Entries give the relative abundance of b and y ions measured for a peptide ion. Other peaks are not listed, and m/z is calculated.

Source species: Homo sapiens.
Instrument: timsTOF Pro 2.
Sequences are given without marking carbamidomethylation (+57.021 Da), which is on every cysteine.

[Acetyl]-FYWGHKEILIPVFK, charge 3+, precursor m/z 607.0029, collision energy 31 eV
294.181 71 y2
393.250 39 y3
490.302 52 y4
543.850 52 y9^2
603.386 100 y5
612.379 23 y10^2
640.890 62 y11^2
716.471 23 y6
733.309 34 b5
733.930 65 y12^2
815.461 37 y13^2
829.555 27 y7
861.404 53 b6
958.597 22 y8
1672.889 5 b13

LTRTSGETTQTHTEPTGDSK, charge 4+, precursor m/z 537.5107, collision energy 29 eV
234.145 68 y2
371.240 53 b3
373.196 85 b7^2
423.719 84 b8^2
472.288 23 b4
486.225 34 y9^2
507.241 68 y5
559.320 37 b5
600.778 51 y11^2
604.294 11 y6
616.341 26 b6
651.302 93 y12^2
701.826 100 y13^2
733.336 35 y7
745.384 32 b7
772.371 75 b14^2
834.384 41 y8
846.432 34 b8
888.898 52 y17^2
947.479 18 b9
971.443 43 y9
1072.491 69 y10
1075.538 43 b10

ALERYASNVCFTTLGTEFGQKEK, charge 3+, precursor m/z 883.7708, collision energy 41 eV
470.272 8 b4
483.748 100 y8^2
532.309 69 y4
589.330 56 y5
704.373 44 b6
736.399 59 y6
791.405 88 b7
823.398 39 y14^2
865.441 49 y7
905.448 58 b8
966.489 58 y8
1004.516 45 b9
1023.511 35 y9
1164.547 71 b10
1237.642 45 y11
1252.100 53 b22^2
1311.615 46 b11
1412.663 49 b12
1485.758 17 y13
1513.710 17 b13

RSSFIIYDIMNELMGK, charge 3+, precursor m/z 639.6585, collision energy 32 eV
335.175 39 y3
591.325 100 b5
607.283 91 y10^2
691.344 35 y6
704.409 69 b6
822.385 33 y7
982.499 59 b8
1050.496 30 y9
1095.583 28 b9
1213.559 24 y10

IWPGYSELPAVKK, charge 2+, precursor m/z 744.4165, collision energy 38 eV
300.171 63 b2
542.366 43 y5
655.450 27 y6
704.340 46 b6
784.493 16 y7
871.525 28 y8
1034.588 100 y9
1091.609 21 y10
1188.662 53 y11

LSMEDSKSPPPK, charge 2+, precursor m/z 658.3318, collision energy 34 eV
244.166 58 y2
332.164 72 b3
341.218 45 y3
438.271 100 y4
525.303 39 y5
653.398 31 y6
855.457 36 y8
878.392 46 b8
975.445 41 b9
984.500 78 y9
1072.498 15 b10
1115.540 41 y10

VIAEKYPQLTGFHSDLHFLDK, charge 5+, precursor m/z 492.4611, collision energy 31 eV
262.140 53 y2
375.224 74 y3
465.258 92 b8^2
522.292 93 y4
772.435 70 y6
887.462 93 y7
974.494 100 y8
1111.553 52 y9